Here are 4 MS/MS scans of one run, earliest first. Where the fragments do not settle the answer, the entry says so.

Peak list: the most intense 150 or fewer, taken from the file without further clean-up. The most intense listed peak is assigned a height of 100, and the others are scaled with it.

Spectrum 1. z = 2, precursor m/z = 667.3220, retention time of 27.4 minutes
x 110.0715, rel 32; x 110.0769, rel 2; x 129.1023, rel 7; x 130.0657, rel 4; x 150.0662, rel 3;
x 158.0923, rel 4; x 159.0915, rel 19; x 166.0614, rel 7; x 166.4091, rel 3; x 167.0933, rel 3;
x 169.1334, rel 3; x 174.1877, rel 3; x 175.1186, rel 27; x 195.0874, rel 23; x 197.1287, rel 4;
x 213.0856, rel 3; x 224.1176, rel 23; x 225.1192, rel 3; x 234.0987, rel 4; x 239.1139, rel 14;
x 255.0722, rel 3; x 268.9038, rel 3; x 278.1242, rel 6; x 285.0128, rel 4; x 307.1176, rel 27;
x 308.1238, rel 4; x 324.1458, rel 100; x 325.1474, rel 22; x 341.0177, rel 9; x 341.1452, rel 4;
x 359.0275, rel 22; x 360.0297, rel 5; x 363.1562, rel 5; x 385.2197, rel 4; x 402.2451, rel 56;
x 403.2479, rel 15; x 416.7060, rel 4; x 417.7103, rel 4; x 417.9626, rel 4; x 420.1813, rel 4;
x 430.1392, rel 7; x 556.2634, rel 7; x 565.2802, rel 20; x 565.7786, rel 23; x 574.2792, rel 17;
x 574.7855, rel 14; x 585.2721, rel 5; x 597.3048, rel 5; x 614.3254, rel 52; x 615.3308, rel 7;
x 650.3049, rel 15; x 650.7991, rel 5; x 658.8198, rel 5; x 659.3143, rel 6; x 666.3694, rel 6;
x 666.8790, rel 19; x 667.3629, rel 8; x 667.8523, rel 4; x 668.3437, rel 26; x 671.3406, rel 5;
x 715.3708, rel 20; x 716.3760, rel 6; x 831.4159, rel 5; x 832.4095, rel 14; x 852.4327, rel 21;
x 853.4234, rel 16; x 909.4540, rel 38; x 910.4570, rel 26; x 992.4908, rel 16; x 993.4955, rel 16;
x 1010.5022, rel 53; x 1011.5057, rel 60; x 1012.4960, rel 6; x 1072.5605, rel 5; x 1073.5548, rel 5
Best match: WHTGHTPDQVR
Est. probability: 0.99
Mass error: -2.2 ppm | From protein: Thrombospondin-3 (THBS3, P49746) | Protein positions: 850-860 | Precursor neutral mass: 1332.629 Da | Residues the ladder does not order: P7-D8, Q9-V10
What each peak is: [(110.0715, "immonium H"), (158.0923, "y_1-NH3"), (159.0915, "immonium W"), (167.0933, "int(GH-CO)"), (175.1186, "y_1"), (195.0874, "int(GH)"), (213.0856, "int(PD)"), (239.1139, "int(HT)"), (324.1458, "b_2"), (325.1474, "b_2 isotope"), (341.1452, "int(PDQ)"), (385.2197, "y_3-NH3"), (402.2451, "y_3"), (403.2479, "y_3 isotope"), (417.7103, "y_7-H2O++"), (565.2802, "y_10-H2O++"), (565.7786, "y_10-H2O++ isotope"), (574.2792, "y_10++"), (574.7855, "y_10++ isotope"), (597.3048, "y_5-NH3"), (614.3254, "y_5"), (615.3308, "y_5 isotope"), (715.3708, "y_6"), (716.3760, "y_6 isotope"), (852.4327, "y_7"), (909.4540, "y_8"), (910.4570, "y_8 isotope"), (992.4908, "y_9-H2O"), (993.4955, "y_9-H2O isotope"), (1010.5022, "y_9"), (1011.5057, "y_9 isotope")]

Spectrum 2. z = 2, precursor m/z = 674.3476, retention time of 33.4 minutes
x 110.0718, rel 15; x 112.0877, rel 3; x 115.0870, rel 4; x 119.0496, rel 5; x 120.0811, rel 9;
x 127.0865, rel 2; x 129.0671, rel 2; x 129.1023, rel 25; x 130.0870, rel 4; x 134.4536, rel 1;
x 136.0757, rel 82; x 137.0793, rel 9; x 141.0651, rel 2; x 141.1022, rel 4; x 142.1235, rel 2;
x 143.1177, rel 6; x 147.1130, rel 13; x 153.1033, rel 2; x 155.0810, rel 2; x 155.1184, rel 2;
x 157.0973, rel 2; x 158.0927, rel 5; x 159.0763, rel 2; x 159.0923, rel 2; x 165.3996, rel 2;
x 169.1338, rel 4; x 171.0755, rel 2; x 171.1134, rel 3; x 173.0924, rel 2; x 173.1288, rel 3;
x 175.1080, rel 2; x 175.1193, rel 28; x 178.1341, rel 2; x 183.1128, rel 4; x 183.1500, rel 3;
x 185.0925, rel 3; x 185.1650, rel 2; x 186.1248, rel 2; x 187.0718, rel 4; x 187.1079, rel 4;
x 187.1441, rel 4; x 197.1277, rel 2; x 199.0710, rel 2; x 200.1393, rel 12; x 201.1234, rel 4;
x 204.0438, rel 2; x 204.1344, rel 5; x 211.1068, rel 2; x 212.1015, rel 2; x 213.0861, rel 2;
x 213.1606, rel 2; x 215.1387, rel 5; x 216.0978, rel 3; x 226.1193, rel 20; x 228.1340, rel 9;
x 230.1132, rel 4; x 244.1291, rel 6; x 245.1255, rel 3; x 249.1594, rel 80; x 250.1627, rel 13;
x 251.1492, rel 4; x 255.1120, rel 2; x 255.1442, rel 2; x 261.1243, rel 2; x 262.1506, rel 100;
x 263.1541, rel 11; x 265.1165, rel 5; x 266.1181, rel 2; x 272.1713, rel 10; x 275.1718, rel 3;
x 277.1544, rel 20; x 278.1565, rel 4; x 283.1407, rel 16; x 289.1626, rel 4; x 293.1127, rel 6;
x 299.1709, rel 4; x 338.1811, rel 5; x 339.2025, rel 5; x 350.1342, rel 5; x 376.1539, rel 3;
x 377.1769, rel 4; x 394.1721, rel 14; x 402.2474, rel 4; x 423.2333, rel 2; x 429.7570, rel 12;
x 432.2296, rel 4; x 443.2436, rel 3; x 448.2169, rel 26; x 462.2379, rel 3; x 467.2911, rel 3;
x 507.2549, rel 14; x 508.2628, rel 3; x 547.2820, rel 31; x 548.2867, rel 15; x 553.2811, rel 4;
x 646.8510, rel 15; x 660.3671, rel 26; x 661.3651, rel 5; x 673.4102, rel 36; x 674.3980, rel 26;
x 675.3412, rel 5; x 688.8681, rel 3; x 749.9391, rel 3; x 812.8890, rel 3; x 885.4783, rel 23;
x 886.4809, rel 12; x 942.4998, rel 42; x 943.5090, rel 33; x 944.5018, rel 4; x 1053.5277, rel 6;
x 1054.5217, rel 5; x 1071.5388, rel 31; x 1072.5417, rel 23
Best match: LYEGPQLVADSGV
Est. probability: 0.90
Mass error: +6.6 ppm | From protein: Thrombospondin-3 (THBS3, P49746) | Protein positions: 894-906 | Precursor neutral mass: 1346.681 Da | Residues the ladder does not order: L1-Y2, P5-Q6, D10-S11, G12-V13
What each peak is: [(136.0757, "immonium Y"), (137.0793, "immonium Y isotope"), (157.0973, "y_2-H2O"), (175.1080, "y_2"), (244.1291, "y_3-H2O"), (249.1594, "a_2"), (250.1627, "a_2 isotope"), (277.1544, "b_2"), (278.1565, "b_2 isotope"), (283.1407, "int(GPQ)"), (377.1769, "y_4"), (448.2169, "y_5"), (547.2820, "y_6"), (548.2867, "y_6 isotope"), (660.3671, "y_7"), (661.3651, "y_7 isotope"), (885.4783, "y_9"), (886.4809, "y_9 isotope"), (942.4998, "y_10"), (943.5090, "y_10 isotope"), (1053.5277, "y_11-H2O"), (1054.5217, "y_11-H2O isotope"), (1071.5388, "y_11"), (1072.5417, "y_11 isotope")]

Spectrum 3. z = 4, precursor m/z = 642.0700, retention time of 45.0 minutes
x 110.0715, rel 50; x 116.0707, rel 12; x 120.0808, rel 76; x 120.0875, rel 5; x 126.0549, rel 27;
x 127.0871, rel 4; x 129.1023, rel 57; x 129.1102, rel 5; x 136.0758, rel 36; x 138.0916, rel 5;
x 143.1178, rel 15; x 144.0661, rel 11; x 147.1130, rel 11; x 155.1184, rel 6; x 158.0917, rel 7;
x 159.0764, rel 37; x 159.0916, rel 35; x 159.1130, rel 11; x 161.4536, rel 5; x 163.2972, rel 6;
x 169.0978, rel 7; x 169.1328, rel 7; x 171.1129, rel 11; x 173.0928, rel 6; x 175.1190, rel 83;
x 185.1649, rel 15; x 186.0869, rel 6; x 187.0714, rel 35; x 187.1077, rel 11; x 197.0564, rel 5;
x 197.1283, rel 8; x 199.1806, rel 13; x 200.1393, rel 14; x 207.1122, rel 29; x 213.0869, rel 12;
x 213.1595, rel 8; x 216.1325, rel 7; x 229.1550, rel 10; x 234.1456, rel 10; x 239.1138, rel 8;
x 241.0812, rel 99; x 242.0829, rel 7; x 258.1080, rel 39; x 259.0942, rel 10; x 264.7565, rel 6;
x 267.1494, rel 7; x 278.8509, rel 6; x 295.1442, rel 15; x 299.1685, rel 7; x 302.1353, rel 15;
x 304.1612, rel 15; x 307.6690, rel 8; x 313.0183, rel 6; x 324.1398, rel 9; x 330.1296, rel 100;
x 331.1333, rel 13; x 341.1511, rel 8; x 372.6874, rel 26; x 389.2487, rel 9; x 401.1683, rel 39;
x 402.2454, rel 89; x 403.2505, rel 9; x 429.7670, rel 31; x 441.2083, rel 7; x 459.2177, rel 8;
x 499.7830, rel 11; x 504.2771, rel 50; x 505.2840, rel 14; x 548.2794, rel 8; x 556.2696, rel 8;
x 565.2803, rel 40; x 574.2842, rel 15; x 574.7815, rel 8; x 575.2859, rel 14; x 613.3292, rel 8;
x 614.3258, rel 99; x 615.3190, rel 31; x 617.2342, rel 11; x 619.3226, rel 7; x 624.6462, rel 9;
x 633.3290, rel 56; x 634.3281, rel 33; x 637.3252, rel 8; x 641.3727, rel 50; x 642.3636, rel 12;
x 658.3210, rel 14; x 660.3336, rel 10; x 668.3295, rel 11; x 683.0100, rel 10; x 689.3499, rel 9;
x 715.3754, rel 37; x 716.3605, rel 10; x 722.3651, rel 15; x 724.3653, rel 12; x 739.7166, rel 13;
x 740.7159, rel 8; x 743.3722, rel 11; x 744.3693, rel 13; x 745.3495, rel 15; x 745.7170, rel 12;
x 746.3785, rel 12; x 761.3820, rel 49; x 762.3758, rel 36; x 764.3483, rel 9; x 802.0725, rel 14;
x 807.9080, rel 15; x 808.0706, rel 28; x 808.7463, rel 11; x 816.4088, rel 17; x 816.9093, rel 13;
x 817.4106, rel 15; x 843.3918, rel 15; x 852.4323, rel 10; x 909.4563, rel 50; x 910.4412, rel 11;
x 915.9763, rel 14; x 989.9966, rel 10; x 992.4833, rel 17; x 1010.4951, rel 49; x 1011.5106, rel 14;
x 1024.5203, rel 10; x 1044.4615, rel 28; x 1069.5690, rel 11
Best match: VSGPGEHLRN[+0.9840]ALWHTGHTPDQVR
Est. probability: 0.55
Other possibilities: VSGPGEHLRNALWHTGHTPDQVR isolated at M+1 (prob. 0.35)
From protein: Thrombospondin-3 (THBS3, P49746) | Protein positions: 838-860 | Precursor neutral mass: 2564.251 Da
What each peak is, assuming the first: [(110.0715, "immonium H"), (158.0917, "y_1-NH3"), (159.0916, "immonium W"), (159.1130, "a_2"), (169.0978, "b_2-H2O"), (175.1190, "y_1"), (187.1077, "b_2"), (216.1325, "a_3"), (307.6690, "y_5++"), (402.2454, "y_3"), (403.2505, "y_3 isotope"), (565.2803, "y_10-H2O++"), (574.2842, "y_10++"), (574.7815, "y_10++ isotope"), (614.3258, "y_5"), (658.3210, "y_11-H2O++"), (715.3754, "y_6"), (852.4323, "y_7"), (909.4563, "y_8"), (992.4833, "y_9-H2O"), (1010.4951, "y_9")]

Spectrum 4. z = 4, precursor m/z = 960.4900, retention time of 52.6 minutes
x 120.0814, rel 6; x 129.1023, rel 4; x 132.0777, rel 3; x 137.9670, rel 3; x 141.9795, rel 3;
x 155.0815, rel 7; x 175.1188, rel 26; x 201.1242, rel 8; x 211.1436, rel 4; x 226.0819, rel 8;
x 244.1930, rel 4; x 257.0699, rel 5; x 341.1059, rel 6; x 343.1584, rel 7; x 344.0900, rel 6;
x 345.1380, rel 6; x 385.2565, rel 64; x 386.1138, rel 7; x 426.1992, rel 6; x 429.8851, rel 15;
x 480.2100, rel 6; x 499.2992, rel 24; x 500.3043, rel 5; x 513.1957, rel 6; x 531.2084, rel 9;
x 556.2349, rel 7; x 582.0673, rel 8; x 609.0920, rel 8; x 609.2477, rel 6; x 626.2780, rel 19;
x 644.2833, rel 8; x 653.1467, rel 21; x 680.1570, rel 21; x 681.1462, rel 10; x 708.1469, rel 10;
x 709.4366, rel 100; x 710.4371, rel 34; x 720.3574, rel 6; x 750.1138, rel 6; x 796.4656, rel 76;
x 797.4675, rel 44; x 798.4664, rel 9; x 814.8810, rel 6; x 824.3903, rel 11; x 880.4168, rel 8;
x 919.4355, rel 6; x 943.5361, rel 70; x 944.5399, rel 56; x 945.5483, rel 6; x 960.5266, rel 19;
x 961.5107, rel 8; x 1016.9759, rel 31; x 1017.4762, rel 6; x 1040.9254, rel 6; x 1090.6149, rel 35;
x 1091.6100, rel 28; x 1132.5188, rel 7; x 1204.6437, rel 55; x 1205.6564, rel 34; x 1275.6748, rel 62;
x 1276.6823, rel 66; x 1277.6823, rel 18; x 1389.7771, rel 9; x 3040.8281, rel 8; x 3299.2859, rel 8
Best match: SGFHGGHFVHMRGLPFRATENDIANFFSPLNPIR
Est. probability: 0.90
Mass error: +6.4 ppm | From protein: Heterogeneous nuclear ribonucleoprotein H3 (HNRNPH3, P31942) | Protein positions: 189-222 | Precursor neutral mass: 3837.931 Da | Residues the ladder does not order: S1-I23, P29-L30, P32-I33
What each peak is: [(120.0814, "immonium F"), (175.1188, "y_1"), (211.1436, "int(LP)"), (343.1584, "int(NDI)"), (345.1380, "int(TEN)"), (385.2565, "y_3"), (499.2992, "y_4"), (500.3043, "y_4 isotope"), (709.4366, "y_6"), (710.4371, "y_6 isotope"), (796.4656, "y_7"), (797.4675, "y_7 isotope"), (798.4664, "y_7 2nd isotope"), (943.5361, "y_8"), (944.5399, "y_8 isotope"), (945.5483, "y_8 2nd isotope"), (1090.6149, "y_9"), (1091.6100, "y_9 isotope"), (1204.6437, "y_10"), (1205.6564, "y_10 isotope"), (1275.6748, "y_11"), (1276.6823, "y_11 isotope"), (1277.6823, "y_11 2nd isotope")]

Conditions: The specimen is from Homo sapiens. Fragmentation used: HCD.